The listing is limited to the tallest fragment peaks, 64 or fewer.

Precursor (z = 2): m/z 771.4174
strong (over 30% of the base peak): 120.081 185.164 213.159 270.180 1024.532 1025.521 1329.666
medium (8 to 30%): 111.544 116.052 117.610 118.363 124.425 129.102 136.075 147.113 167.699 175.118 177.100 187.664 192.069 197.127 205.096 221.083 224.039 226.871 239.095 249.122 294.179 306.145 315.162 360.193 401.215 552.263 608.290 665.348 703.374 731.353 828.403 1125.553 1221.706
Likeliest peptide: VLGFTPVYLEEFK
Certainty: 99%
Mods: none | Calculated mass: 1540.8177 Da | Precursor error: +1.6 ppm | Bonds covered: 8 of 12 | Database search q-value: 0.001 | Precursor neutral mass: 1540.820 Da
Matched peaks:
120.081	imm F
129.102	y1-H2O
136.075	imm Y
147.113	y1
177.100	int. GF-CO
185.164	a2
197.127	int. PV
205.096	int. GF
213.159	b2
249.122	int. FT
270.180	b3
294.179	y2
306.145	int. GFT
360.193	int. PVY
552.263	y4
665.348	y5
731.353	int. PVYLEE
828.403	y6
1024.532	y8
1329.666	y11

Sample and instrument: Peptides were produced with trypsin as the protease. Measured on Q Exactive HF.